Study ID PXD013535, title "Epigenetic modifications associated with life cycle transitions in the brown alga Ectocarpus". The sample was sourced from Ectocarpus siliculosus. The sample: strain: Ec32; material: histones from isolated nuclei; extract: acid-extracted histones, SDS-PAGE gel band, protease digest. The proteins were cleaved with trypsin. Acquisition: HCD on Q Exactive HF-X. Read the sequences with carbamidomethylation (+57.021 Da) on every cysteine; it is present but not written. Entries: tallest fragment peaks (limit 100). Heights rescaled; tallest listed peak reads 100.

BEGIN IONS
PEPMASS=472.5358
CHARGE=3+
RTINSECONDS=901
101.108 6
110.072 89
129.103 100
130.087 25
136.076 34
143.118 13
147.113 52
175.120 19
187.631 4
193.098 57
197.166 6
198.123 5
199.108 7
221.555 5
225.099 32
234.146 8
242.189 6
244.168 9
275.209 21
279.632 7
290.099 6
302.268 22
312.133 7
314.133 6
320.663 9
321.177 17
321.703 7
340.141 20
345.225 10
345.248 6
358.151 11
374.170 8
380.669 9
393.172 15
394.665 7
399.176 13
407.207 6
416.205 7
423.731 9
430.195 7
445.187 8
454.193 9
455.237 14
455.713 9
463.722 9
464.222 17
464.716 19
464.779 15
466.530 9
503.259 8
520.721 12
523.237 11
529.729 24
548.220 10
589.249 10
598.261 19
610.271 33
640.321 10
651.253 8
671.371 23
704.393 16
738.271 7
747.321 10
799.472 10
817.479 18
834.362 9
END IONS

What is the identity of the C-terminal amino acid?
K, lysine.

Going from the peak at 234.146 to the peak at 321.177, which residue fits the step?
The spacing comes out at 87.031. That corresponds to serine (S), residue mass 87.032.

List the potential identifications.
GYHSHSHSSDSSK
Chance of being right: 0.99

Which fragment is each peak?
101.108 imm(K), 110.072 imm(H), 129.103 y1-H2O, 130.087 y1-NH3, 136.076 imm(Y), 147.113 y1, 193.098 a2, 225.099 int. HS, 234.146 y2, 290.099 int. SSD, 312.133 int. SHS, 321.177 y3, 340.141 b3-H2O, 358.151 b3, 374.170 y7++, 394.665 b7-H2O++, 399.176 y11+++, 445.187 b4, 466.530 precursor-H2O+++, 520.721 y10-H2O++, 523.237 y5, 529.729 y10++, 548.220 b10++, 589.249 y11-H2O++, 598.261 y11++, 610.271 y6, 747.321 y7, 834.362 y8